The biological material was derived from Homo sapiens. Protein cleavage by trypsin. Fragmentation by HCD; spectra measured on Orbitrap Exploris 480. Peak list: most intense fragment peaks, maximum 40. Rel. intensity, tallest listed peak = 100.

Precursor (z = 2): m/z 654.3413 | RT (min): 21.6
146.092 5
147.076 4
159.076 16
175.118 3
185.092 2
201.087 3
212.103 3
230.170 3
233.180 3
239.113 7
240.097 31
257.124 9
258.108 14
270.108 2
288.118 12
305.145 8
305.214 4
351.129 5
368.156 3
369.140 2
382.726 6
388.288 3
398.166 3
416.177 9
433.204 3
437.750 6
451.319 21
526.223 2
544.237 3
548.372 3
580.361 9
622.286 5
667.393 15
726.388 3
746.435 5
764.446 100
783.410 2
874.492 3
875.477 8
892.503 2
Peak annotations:
  451.319 y1
  580.361 y2
  667.393 y3
  764.446 y4
  382.726 y4^2
  892.503 y5
  159.076 b2
  288.118 b3
  416.177 b4
  544.237 b5
  746.435 y4-H2O
  874.492 y5-H2O
  875.477 y5-NH3
  437.750 y5-H2O^2
  270.108 b3-H2O
  398.166 b4-H2O
  526.223 b5-H2O
  185.092 internal PS
  201.087 internal AE
  240.097 internal EQ-H2O
  257.124 internal QQ
  258.108 internal EQ
  305.214 intact tag
Call: SAEQQPSEK[TMTpro]
Conf.: 99%
Mods: a TMTpro tag on K9
Calculated monoisotopic mass: 1306.6689 Da
Precursor mass error: -0.7 ppm
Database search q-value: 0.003
Neutral mass: 1306.668 Da
Order taken from the database: S1-A2